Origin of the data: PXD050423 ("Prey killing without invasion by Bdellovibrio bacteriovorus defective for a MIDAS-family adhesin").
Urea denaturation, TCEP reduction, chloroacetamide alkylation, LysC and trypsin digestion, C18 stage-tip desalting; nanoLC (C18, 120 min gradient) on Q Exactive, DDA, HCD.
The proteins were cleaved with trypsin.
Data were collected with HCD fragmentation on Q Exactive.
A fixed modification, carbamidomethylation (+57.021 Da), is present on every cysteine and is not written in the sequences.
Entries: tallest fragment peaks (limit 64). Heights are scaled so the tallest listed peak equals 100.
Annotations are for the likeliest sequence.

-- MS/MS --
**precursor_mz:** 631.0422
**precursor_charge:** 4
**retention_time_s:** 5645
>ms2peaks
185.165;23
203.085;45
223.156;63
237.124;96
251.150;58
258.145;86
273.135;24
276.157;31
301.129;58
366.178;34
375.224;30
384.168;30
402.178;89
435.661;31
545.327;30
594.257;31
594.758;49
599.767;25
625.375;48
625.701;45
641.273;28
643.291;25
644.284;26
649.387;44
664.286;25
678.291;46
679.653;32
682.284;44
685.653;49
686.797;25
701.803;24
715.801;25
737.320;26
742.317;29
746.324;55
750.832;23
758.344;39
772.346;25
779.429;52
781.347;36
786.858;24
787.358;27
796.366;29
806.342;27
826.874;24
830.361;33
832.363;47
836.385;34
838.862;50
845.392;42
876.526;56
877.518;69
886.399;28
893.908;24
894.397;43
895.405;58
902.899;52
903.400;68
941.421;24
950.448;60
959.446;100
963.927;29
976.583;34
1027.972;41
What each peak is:
* 203.085 = b2
* 258.145 = y2-H2O
* 276.157 = y2
* 366.178 = internal HLD
* 375.224 = y3
* 384.168 = internal TYH-H2O
* 402.178 = internal TYH
* 545.327 = y5
* 678.291 = b12^2
* 685.653 = y18^3
* 737.320 = y13-H2O^2
* 742.317 = b13^2
* 746.324 = y13^2
* 779.429 = y7
* 786.858 = y14-H2O^2
* 787.358 = y14-H2O^2 iso1
* 806.342 = b14^2
* 832.363 = b7
* 836.385 = y15-H2O^2
* 845.392 = y15^2
* 893.908 = y16-H2O^2
* 894.397 = y16-NH3^2
* 902.899 = y16^2
* 903.400 = y16^2 iso1
* 950.448 = y17-H2O^2
* 959.446 = y17^2
* 1027.972 = y18^2
Call: AMTYHLDVVSAEQQMFSGLVEK with a calcium ion in place of two protons (+37.947 Da) (unlocalised)
Est. probability: 0.90